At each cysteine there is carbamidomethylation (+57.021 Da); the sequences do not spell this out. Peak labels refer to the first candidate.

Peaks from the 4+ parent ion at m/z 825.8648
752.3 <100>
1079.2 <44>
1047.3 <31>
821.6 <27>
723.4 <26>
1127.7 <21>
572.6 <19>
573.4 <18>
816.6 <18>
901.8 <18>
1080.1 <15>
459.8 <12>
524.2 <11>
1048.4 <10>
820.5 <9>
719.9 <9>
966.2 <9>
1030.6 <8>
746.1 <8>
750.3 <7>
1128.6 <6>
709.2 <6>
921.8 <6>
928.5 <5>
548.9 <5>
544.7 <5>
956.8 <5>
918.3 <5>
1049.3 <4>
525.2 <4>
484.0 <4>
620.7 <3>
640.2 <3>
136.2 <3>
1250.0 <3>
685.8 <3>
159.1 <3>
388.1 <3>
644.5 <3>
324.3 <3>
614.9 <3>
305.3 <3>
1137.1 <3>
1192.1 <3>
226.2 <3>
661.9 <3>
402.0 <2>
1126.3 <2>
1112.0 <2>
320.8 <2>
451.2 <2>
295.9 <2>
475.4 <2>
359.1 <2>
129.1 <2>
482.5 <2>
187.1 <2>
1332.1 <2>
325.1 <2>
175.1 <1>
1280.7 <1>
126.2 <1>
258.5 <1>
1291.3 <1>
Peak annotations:
305.3  y3
548.9  y11(2+)
723.4  y14(2+)
816.6  y15(2+)
901.8  y17(2+)
966.2  y18(2+)
1030.6  y19(2+)
1079.2  y20(2+)
719.9  y20(3+)
1127.7  y21(2+)
752.3  y21(3+)
1192.1  y22(2+)
640.2  b5
320.8  b5(2+)
918.3  b7
459.8  b7(2+)
1047.3  b8
524.2  b8(2+)
572.6  b9(2+)
685.8  b11(2+)
750.3  b12(2+)
928.5  b15(2+)
129.1  y1-H2O
821.6  precursor-H2O(4+)
136.2  imm. Y
159.1  imm. W
1048.4  b8+i
Possible peptides:
1. HSYHDYDEPPEEGLWPHDEGGPGRHTSAK 0.99
Mods: none; Formula: C144H198N42O49; Theoretical neutral mass: 3299.4293 Da; Error: +0.2 ppm; Explained intensity: 73%; Cleavages seen: 11 of 28; Organism: Mus musculus; Precursor neutral mass: 3299.430 Da; Order taken from the database: H1-D5, Y6-D7, G13-L14, P16-D18, E19-T26, S27-K29

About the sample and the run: Source species: Mus musculus. Sample details: strain: Swiss; material: brain synaptic membrane fraction; time: postnatal day 15; extract: immunoprecipitation, on-bead tryptic digest. Peptides were generated by digestion with trypsin. Instrument: Orbitrap Fusion Lumos; fragmentation: HCD. Fragment m/z values are accurate only to about 0.5.